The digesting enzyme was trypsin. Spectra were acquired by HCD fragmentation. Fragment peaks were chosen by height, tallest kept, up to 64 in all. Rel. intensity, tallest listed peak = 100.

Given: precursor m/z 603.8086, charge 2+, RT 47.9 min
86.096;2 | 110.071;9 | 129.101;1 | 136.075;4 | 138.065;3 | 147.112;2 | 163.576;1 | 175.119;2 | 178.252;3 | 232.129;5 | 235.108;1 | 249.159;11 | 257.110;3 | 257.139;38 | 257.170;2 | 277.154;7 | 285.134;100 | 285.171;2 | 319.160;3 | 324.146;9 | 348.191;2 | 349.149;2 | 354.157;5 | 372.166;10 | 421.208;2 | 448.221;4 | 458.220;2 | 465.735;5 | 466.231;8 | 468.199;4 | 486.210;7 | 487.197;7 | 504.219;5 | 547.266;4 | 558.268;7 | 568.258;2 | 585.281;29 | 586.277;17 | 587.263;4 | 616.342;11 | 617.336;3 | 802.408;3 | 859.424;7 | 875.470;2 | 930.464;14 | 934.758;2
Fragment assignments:
- 86.10: imm. L/I
- 136.08: imm. Y
- 175.12: y1
- 249.16: a2
- 277.15: b2
- 348.19: b3
- 421.21: y8-H2O++
- 465.74: y9++
- 547.27: y10++
- 616.34: y5
- 802.41: y7
- 859.42: y8
- 930.46: y9
Candidate: LYAGADPDTKR (99%)
Formula: C52H83N15O18
Explained intensity: 20%
Bonds covered: 6 of 10
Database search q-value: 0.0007
Order not fixed by the main ion series: A5-D6, P7-K10